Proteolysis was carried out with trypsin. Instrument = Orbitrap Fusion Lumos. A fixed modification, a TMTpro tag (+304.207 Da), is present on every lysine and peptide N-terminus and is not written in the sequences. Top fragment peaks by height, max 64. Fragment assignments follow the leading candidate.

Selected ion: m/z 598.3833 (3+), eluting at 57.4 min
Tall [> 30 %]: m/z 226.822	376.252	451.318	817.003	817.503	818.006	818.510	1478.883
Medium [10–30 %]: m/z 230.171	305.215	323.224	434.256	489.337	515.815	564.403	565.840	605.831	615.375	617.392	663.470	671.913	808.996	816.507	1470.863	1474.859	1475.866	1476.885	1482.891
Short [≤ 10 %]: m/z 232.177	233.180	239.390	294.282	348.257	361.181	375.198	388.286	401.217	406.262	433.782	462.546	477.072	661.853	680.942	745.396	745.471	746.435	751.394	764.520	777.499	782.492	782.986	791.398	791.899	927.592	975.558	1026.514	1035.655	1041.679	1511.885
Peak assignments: 305.215: intact tag, 406.262: a(1), 433.782: b(2)(2+), 434.256: b(1), 451.318: y(1), 564.403: y(2), 565.840: b(4)(2+), 615.375: b(5)(2+), 663.470: y(3), 671.913: b(6)(2+), 764.520: y(4), 927.592: y(5)
Interpretation: EKYTVLK
Estimated probability: 99%
PTMs: only the fixed ones
Molecular formula: C65[13C]21H144N12[15N]6O21
Monoisotopic mass: 1792.1280 Da
Precursor mass error: +0.0 ppm
Matched intensity: 18%
Cleavages seen: 6 of 6
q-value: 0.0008